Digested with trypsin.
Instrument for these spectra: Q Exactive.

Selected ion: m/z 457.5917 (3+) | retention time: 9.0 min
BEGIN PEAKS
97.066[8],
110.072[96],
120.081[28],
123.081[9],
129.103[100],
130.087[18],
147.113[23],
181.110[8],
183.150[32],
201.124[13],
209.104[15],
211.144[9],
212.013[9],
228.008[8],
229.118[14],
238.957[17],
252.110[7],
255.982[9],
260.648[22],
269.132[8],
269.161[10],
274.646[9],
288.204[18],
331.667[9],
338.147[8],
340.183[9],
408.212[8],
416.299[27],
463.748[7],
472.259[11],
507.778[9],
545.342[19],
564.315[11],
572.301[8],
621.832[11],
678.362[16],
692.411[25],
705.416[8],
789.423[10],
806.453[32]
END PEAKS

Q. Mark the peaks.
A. y1-H2O 129.103; immonium H 110.072; y6 806.453; immonium F 120.081; y3 416.299; y5 692.411; y1 147.113; y4 545.342; y1-NH3 130.087; internal-AH 209.104; internal-VE 229.118; internal-VE-CO 201.124; y7^2 472.259; y10^2 621.832; y6-NH3 789.423; b2-NH3 211.144; b5-NH3^2 274.646; b6-NH3^2 331.667; b6^2 340.183; y8^2 507.778; internal-AH-CO 181.110; internal-EAH 338.147; y9^2 572.301; internal-HN 252.110; y7-NH3^2 463.748

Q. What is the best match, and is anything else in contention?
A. KVEAHNFEIRK, 99%

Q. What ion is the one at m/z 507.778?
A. Assignment for m/z 507.778: y8^2, i.e. the last 8 residues (AHNFEIRK), charge 2+.

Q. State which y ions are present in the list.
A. y1, y3, y4, y5, y6, y7, y8, y9 and y10.